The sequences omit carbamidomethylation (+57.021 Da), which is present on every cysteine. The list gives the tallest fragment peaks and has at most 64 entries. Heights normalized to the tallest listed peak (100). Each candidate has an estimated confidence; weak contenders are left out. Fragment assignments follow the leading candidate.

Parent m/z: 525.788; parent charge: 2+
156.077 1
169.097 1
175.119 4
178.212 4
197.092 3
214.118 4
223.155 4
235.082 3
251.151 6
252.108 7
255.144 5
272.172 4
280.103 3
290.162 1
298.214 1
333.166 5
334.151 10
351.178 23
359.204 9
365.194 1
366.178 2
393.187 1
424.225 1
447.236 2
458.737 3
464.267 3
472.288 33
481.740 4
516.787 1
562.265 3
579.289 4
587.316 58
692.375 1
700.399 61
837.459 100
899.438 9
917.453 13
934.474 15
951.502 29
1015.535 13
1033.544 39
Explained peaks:
175.119	y1 +R
272.172	y2 +P
359.204	y3 +S
472.288	y4 +I
587.316	y5 +D
700.399	y6 +L
837.459	y7 +H
951.502	y8 +N
214.118	b2 +VN
351.178	b3 +H
464.267	b4 +L
579.289	b5 +D
692.375	b6 +I
255.144	y2-NH3
934.474	y8-NH3
197.092	b2-NH3
333.166	b3-H2O
334.151	b3-NH3
447.236	b4-NH3
562.265	b5-NH3
516.787	precursor-H2O++
223.155	internal-HL-CO
251.151	internal-HL
252.108	internal-NH
365.194	internal-NHL
366.178	internal-HLD
Interpretation: VNHLDISPR, probability 99%
Matched intensity: 80%
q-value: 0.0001
Observed mass: 1049.561 Da
Stretches of unproven order: none

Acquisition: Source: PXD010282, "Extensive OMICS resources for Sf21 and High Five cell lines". The study covers Spodoptera frugiperda and Trichoplusia ni. Digest: trypsin. Where isotope peaks gave a fragment's charge, it was converted to its singly charged m/z.